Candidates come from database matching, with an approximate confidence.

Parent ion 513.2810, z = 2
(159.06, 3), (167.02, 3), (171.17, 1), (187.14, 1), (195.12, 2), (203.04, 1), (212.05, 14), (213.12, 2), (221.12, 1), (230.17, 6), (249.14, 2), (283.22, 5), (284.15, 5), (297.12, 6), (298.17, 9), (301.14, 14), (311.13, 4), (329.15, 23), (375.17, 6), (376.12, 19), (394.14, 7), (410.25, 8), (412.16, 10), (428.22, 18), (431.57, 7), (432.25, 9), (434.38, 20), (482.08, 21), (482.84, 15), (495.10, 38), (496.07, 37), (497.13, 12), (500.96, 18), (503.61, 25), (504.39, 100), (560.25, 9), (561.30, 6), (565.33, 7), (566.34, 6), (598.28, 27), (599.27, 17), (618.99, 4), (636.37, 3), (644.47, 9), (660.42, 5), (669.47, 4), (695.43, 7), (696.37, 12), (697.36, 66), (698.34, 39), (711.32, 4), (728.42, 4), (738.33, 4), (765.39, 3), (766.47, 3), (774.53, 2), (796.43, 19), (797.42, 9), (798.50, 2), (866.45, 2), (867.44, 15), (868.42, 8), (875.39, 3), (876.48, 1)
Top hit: GTAVVNGEFK(+4)
Confidence: 99%
Modified residues: a SILAC label on K10; Chemical formula: C45H68[2H]4N12O15; Precursor mass error: -1.6 ppm; Share of listed intensity explained: 52%; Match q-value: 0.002; Measured neutral mass: 1024.547 Da; Residues whose order the peaks leave open: G1-T2, N6-E8
Fragment ions:
(159.06, 3) = b2, (167.02, 3) = ?, (171.17, 1) = ?, (187.14, 1) = ?, (195.12, 2) = ?, (203.04, 1) = ?, (212.05, 14) = b3-H2O, (213.12, 2) = ?, (221.12, 1) = ?, (230.17, 6) = b3, (249.14, 2) = ?, (283.22, 5) = ?, (284.15, 5) = ?, (297.12, 6) = ?, (298.17, 9) = y2, (301.14, 14) = a4, (311.13, 4) = b4-H2O, (329.15, 23) = b4, (375.17, 6) = ?, (376.12, 19) = ?, (394.14, 7) = ?, (410.25, 8) = ?, (412.16, 10) = ?, (428.22, 18) = b5, (431.57, 7) = ?, (432.25, 9) = ?, (434.38, 20) = y8²⁺, (482.08, 21) = ?, (482.84, 15) = ?, (495.10, 38) = ?, (496.07, 37) = ?, (497.13, 12) = ?, (500.96, 18) = ?, (503.61, 25) = ?, (504.39, 100) = prec-H2O²⁺, (560.25, 9) = ?, (561.30, 6) = ?, (565.33, 7) = ?, (566.34, 6) = ?, (598.28, 27) = y5, (599.27, 17) = ?, (618.99, 4) = ?, (636.37, 3) = ?, (644.47, 9) = ?, (660.42, 5) = ?, (669.47, 4) = ?, (695.43, 7) = ?, (696.37, 12) = ?, (697.36, 66) = y6, (698.34, 39) = y6 M+1, (711.32, 4) = b8-NH3, (728.42, 4) = b8, (738.33, 4) = ?, (765.39, 3) = ?, (766.47, 3) = ?, (774.53, 2) = ?, (796.43, 19) = y7, (797.42, 9) = y7 M+1, (798.50, 2) = ?, (866.45, 2) = ?, (867.44, 15) = y8, (868.42, 8) = y8 M+1, (875.39, 3) = b9, (876.48, 1) = b9 M+1

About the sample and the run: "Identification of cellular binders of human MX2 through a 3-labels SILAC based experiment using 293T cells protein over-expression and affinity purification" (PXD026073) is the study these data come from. Material from Homo sapiens was analysed. The study searches for cellular proteins that bind the interferon-induced antiviral protein MX2 in human 293T cells. Tagged MX2, MX1, the MX2 R11-13A mutant, GFP or GFP fused to the MX2 amino-terminal domain, or empty vector were over-expressed in cells labelled by 3-plex SILAC, affinity purified, pooled and compared by binding protein ratios. Experimental condition: strain: 293T; material: cell lysate; extract: streptavidin affinity purification. The proteins had been digested by trypsin. The instrument used was LTQ Orbitrap Velos. Fragments were measured at unit resolution, so match them within 0.5 m/z.